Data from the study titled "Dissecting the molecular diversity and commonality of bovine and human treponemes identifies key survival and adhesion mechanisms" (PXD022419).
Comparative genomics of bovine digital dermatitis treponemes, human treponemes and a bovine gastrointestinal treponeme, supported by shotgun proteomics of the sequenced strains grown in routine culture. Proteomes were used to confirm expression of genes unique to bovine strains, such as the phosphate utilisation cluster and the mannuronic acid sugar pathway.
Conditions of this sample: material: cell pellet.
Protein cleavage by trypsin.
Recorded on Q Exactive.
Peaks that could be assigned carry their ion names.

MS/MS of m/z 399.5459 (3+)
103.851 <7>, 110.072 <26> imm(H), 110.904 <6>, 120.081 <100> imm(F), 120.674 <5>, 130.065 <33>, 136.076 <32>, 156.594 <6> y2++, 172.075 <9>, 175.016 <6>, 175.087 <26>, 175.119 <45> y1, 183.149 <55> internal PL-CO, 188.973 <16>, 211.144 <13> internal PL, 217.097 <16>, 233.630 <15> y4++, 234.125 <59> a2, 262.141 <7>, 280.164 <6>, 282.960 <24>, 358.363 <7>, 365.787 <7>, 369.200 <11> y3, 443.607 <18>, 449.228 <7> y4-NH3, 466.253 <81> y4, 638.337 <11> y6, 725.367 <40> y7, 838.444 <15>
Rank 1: NFPLSTAPGHR
Confidence: high, 99%
Elemental formula: C53H81N17O15; Share of listed intensity explained: 66%; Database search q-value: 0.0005; Observed mass: 1195.616 Da; Residues the ladder does not order: N1-L4, T6-A7